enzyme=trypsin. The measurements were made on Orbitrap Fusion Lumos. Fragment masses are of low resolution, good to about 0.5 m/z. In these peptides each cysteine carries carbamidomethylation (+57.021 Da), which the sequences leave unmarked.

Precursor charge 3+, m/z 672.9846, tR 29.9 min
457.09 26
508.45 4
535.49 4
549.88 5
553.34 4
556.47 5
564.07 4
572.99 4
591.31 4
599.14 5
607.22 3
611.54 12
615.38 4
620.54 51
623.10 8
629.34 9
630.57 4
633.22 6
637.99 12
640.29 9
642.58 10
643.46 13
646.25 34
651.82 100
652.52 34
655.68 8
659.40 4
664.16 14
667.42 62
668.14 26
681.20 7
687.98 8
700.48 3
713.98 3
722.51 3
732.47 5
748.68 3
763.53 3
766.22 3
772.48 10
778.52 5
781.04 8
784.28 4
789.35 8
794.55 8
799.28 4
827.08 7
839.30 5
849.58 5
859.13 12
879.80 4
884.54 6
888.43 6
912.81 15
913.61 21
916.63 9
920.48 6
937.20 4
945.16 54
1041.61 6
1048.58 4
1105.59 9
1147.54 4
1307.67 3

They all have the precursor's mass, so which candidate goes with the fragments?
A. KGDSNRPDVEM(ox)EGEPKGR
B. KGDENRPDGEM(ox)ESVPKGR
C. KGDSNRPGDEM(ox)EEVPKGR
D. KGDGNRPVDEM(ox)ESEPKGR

B. b and y ions matched in the spectrum: 12 for A, 18 for B, 6 for C and 5 for D.

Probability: 0.99
Ion assignments: {"b8²⁺": 457.09, "b10²⁺": 549.88, "y5": 556.47, "y6": 643.46, "y12²⁺": 659.40, "parent-H2O³⁺": 667.42, "b12²⁺": 687.98, "b6": 700.48, "y7": 772.48, "b14²⁺": 781.04, "y14²⁺": 794.55, "y15²⁺": 859.13, "y16²⁺": 916.63, "y17²⁺": 945.16, "y9": 1048.58, "y10": 1105.59}